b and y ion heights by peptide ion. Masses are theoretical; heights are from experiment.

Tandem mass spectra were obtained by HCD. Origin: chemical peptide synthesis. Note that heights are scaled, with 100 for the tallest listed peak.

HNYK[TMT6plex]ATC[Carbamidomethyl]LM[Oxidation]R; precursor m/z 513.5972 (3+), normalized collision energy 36
```
175.119 64 [y1]
208.090 8 [b3(2+)]
252.109 100 [b2]
386.719 28 [b4(2+)]
415.172 8 [b3]
422.237 20 [b5(2+)]
472.761 12 [b6(2+)]
552.777 12 [b7(2+)]
562.810 12 [y7(2+)]
609.319 16 [b8(2+)]
644.341 48 [y8(2+)]
696.317 8 [y5]
701.363 72 [y9(2+)]
767.354 16 [y6]
```

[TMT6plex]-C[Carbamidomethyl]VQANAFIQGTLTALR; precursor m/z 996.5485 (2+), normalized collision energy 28
```
175.119 69 [y1]
288.203 14 [y2]
390.201 92 [b1]
489.269 90 [b2]
617.328 100 [b3]
688.365 55 [b4]
731.441 35 [y7]
802.408 47 [b5]
859.500 45 [y8]
873.445 45 [b6]
972.584 27 [y9]
1020.513 41 [b7]
1119.652 37 [y10]
1133.598 47 [b8]
1190.689 20 [y11]
1261.656 29 [b9]
1304.732 35 [y12]
1375.769 35 [y13]
1503.828 31 [y14]
1602.896 20 [y15]
```

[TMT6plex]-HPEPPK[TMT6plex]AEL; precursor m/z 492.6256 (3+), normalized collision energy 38
```
132.102 2 [y1]
184.118 4 [b1(2+)]
232.645 3 [b2(2+)]
297.166 17 [b3(2+)]
345.692 6 [b4(2+)]
367.229 100 [b1]
393.750 6 [y5(2+)]
442.276 46 [y6(2+)]
464.282 3 [b2]
572.848 2 [b6(2+)]
593.324 28 [b3]
608.366 1 [b7(2+)]
689.440 6 [y4]
786.492 20 [y5]
883.545 12 [y6]
```

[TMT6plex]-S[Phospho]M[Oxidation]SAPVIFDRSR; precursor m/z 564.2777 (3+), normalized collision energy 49
```
175.119 100 [y1]
209.630 83 [y3(2+)]
262.151 70 [y2]
267.143 6 [y4(2+)]
340.677 8 [y5(2+)]
397.169 20 [b1]
397.219 16 [y6(2+)]
418.252 39 [y3]
446.754 8 [y7(2+)]
495.280 48 [y8(2+)]
530.799 21 [y9(2+)]
574.315 17 [y10(2+)]
631.236 5 [b3]
680.347 10 [y5]
793.432 7 [y6]
892.500 5 [y7]
989.553 5 [y8]
```

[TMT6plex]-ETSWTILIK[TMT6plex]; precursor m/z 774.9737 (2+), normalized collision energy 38
```
359.213 19 [b1]
376.276 100 [y1]
460.260 12 [b2]
489.360 24 [y2]
547.292 14 [b3]
602.444 26 [y3]
715.528 11 [y4]
733.372 13 [b4]
816.576 16 [y5]
834.419 26 [b5]
947.504 21 [b6]
1060.588 23 [b7]
1089.687 8 [y7]
1173.672 15 [b8]
```

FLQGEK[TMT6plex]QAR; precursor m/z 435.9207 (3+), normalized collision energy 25
```
175.119 2 [y1]
261.160 8 [b2]
366.240 3 [y4(2+)]
374.215 1 [y3]
389.218 2 [b3]
430.761 2 [y5(2+)]
459.272 43 [y6(2+)]
523.301 100 [y7(2+)]
579.843 19 [y8(2+)]
```

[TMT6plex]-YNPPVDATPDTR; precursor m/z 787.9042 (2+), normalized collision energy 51
```
175.119 42 [y1]
276.167 100 [y2]
391.194 2 [y3]
393.234 29 [b1]
488.246 3 [y4]
507.276 36 [b2]
604.329 4 [b3]
660.331 6 [y6]
775.358 2 [y7]
915.477 1 [b6]
```

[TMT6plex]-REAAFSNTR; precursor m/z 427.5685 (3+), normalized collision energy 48
```
175.119 100 [y1]
193.639 32 [b1(2+)]
258.161 32 [b2(2+)]
276.167 18 [y2]
293.679 14 [b3(2+)]
329.198 25 [b4(2+)]
390.210 18 [y3]
402.732 9 [b5(2+)]
446.248 7 [b6(2+)]
477.242 50 [y4]
586.351 7 [b3]
624.310 20 [y5]
657.388 7 [b4]
695.347 14 [y6]
766.384 10 [y7]
```

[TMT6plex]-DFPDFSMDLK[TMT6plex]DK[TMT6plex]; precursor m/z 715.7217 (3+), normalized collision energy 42
```
345.197 100 [b1]
376.276 59 [y1]
424.784 5 [y3(2+)]
481.326 37 [y4(2+)]
491.303 16 [y2]
492.266 30 [b2]
538.839 3 [y5(2+)]
589.318 2 [b3]
647.876 3 [y7(2+)]
704.345 30 [b4]
721.410 9 [y8(2+)]
778.923 2 [y9(2+)]
827.450 8 [y10(2+)]
848.561 3 [y3]
851.414 4 [b5]
885.445 3 [b11(2+)]
900.984 3 [y11(2+)]
938.446 4 [b6]
961.645 2 [y4]
1069.486 1 [b7]
1076.672 2 [y5]
1184.513 8 [b8]
1207.712 1 [y6]
1294.744 2 [y7]
1297.597 2 [b9]
```

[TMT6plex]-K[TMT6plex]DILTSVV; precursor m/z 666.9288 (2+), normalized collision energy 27
```
217.155 2 [y2]
464.815 13 [b4(2+)]
515.339 18 [b5(2+)]
558.855 41 [b6(2+)]
608.389 100 [b7(2+)]
702.455 3 [b2]
815.539 1 [b3]
928.623 2 [b4]
1029.671 2 [b5]
```

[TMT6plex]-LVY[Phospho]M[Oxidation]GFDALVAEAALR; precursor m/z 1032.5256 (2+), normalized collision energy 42
```
175.119 43 [y1]
288.203 8 [y2]
343.254 100 [b1]
359.240 7 [y3]
430.277 37 [y4]
442.323 57 [b2]
559.320 6 [y5]
630.357 14 [y6]
685.352 22 [b3]
729.425 9 [y7]
832.388 2 [b4]
842.509 6 [y8]
889.409 4 [b5]
913.547 57 [y9]
1028.573 7 [y10]
1151.505 2 [b7]
1175.642 5 [y11]
1222.542 4 [b8]
1232.663 14 [y12]
1335.626 1 [b9]
```

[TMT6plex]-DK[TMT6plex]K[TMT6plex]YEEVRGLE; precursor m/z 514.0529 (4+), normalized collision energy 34
```
148.060 33 [y1]
261.145 7 [y2]
345.197 25 [b1]
351.731 11 [b2(2+)]
353.909 13 [b3(3+)]
408.264 8 [b4(3+)]
451.278 40 [b5(3+)]
494.292 100 [b6(3+)]
527.315 39 [b7(3+)]
570.338 47 [y10(3+)]
573.336 44 [y5]
579.349 6 [b8(3+)]
676.375 14 [y9(2+)]
702.378 8 [y6]
740.934 6 [b6(2+)]
790.469 6 [b7(2+)]
994.484 8 [y8]
```

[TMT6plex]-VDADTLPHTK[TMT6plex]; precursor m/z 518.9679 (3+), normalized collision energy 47
```
307.695 15 [y3(2+)]
329.239 17 [b1]
356.221 2 [y4(2+)]
376.276 37 [y1]
444.266 43 [b2]
477.323 79 [y2]
515.303 20 [b3]
614.382 16 [y3]
630.330 100 [b4]
711.435 9 [y4]
731.377 25 [b5]
844.461 4 [b6]
```

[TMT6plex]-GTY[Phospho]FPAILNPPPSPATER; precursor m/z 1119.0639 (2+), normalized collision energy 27
```
175.119 10 [y1]
287.192 3 [b1]
304.162 2 [y2]
388.239 4 [b2]
573.299 9 [y5]
631.269 5 [b3]
757.384 4 [y7]
778.337 15 [b4]
854.437 12 [y8]
946.427 8 [b6]
951.489 100 [y9]
1059.511 16 [b7]
1065.532 24 [y10]
1172.595 20 [b8]
1178.616 14 [y11]
1286.638 67 [b9]
1291.700 5 [y12]
1383.691 4 [b10]
1459.790 13 [y14]
```